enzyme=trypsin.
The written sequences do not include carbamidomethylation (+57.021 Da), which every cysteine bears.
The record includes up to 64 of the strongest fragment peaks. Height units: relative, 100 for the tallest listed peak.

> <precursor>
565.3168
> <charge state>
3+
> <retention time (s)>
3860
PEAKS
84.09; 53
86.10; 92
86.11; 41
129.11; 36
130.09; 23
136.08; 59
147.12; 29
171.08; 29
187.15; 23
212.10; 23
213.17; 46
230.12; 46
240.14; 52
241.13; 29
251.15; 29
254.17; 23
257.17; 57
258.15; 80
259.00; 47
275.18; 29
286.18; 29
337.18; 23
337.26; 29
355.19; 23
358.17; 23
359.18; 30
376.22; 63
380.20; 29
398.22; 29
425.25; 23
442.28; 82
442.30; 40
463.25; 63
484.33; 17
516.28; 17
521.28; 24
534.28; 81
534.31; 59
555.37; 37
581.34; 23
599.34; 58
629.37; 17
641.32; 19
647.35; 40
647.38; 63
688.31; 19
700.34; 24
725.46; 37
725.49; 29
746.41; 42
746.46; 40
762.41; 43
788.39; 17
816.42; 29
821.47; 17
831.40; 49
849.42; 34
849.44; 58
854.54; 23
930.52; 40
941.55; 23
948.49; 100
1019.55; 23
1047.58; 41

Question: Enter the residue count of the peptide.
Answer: A total of 15 residues.

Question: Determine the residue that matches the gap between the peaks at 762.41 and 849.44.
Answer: A residue mass of 87.03, that of serine (S), matches the observed gap of 87.03.

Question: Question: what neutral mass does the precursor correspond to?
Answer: 1692.929 Da, which is the difference m/z − 1.00728 multiplied by 3.

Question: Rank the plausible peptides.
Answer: KLIEDYSVVLASTQK, probability 0.99

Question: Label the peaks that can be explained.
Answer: 948.49: b_8; 534.28: y_5; 258.15: y_2-NH3; 376.22: y_3; 463.25: y_4; 647.38: y_6; 599.34: b_5; 849.44: b_7; 257.17: y_2-H2O; 831.40: b_7-H2O; 762.41: b_6; 1047.58: b_9; 746.46: y_7; 930.52: b_8-H2O; 359.18: y_3-NH3; 337.26: b_3-H2O; 275.18: y_2; 286.18: int. SVV; 358.17: int. IED; 581.34: b_5-H2O; 629.37: y_6-H2O; 484.33: b_4; 516.28: y_5-H2O
Looks chimeric with: MGSEGLIPGLR (2+, m/z 565.30): 442.28: y_4; 555.37: y_5; 725.46: y_7; 941.55: y_9